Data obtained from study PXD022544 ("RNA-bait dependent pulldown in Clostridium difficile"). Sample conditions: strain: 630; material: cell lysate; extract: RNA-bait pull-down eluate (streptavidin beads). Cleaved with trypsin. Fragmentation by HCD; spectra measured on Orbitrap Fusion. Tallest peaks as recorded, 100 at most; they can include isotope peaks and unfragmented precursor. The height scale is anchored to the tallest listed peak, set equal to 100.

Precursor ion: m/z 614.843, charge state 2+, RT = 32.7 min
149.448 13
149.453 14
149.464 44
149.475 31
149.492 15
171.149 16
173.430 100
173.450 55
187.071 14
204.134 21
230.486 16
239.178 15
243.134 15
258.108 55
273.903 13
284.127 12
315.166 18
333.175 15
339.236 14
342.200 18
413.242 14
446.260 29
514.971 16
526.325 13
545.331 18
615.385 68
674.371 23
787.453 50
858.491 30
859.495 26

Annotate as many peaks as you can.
[(204.13, "y(2) +GK"), (333.18, "y(3) +E"), (446.26, "y(4) +L"), (545.33, "y(5) +V"), (674.37, "y(6) +E"), (787.45, "y(7) +I"), (858.49, "y(8) +A"), (258.11, "b(3) +AGE"), (315.17, "y(3)-H2O"), (342.20, "int. IEV"), (859.50, "y(8) 13C")]

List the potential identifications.
1) AGELAIEVLEGK: 0.99

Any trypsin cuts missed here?
None were missed.

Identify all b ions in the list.
b3.